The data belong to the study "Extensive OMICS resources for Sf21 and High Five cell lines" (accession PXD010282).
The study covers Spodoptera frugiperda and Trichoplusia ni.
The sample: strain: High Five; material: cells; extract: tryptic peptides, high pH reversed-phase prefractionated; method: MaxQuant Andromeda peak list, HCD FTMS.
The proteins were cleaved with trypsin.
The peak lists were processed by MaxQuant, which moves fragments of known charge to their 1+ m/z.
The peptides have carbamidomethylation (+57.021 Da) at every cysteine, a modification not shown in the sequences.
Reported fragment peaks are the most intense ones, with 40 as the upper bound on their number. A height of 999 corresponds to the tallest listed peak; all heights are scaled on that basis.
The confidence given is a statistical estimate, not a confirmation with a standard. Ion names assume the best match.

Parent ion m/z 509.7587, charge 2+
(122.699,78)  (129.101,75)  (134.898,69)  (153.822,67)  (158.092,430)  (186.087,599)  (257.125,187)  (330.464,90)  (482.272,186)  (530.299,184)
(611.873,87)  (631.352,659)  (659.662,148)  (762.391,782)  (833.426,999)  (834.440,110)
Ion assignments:
530.299: y4+
631.352: y5+
762.391: y6+
833.426: y7+
186.087: b2+
257.125: b3+
158.092: a2+
Top hit: NAAMTIQNR
Probability correct: 99%
Chemical formula: C40H71N15O14S | Theoretical neutral mass: 1017.5026 Da | Error: +0.3 ppm | Intensity explained: 81% | Protein match: Protein abnormal spindle (LOC113492036, A0A7E5VA12) | Protein positions: 1644-1652 | Observed mass: 1017.503 Da | Order taken from the database: N1-A2, I6-R9